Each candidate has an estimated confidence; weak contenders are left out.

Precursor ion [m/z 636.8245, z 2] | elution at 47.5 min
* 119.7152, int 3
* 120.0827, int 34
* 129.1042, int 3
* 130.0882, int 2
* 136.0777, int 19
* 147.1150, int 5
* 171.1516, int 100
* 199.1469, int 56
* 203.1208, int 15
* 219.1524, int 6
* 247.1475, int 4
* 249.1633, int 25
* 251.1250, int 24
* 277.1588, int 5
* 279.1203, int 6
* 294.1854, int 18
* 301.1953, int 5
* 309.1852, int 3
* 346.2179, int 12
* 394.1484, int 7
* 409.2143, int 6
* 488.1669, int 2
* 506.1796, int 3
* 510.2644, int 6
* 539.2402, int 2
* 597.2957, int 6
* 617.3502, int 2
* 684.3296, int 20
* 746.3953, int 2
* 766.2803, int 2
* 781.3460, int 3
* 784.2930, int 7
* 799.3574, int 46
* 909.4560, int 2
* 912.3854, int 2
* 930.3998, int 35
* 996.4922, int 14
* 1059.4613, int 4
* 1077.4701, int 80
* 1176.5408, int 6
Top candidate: YISYEGNWIK
ID confidence: high, 90%
Modified residues: none
Elemental formula: C61H85N13O17
Calculated monoisotopic mass: 1271.6186 Da
Error: +12.4 ppm
Matched intensity: 13%
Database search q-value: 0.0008
Source protein: D-alanine--D-alanine ligase (ddl, A0A1D2KKK7)
Protein's organism: Brochothrix thermosphacta
Order taken from the database: Y1-I2, G6-I9
Peak annotations:
| m/z | ion |
|---|---|
| 129.1042 | y(1)-H2O+ |
| 130.0882 | y(1)-NH3+ |
| 136.0777 | Y immonium |
| 147.1150 | y(1)+ |
| 249.1633 | a(2)+ |
| 277.1588 | b(2)+ |
| 617.3502 | y(5)+ |
| 746.3953 | y(6)+ |
| 909.4560 | y(7)+ |
| 996.4922 | y(8)+ |

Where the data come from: The sample: material: bacterial cells; medium: meat simulation medium; time: exponential growth phase. Enzyme: trypsin. Spectra were acquired by HCD fragmentation; the instrument was Q Exactive HF-X.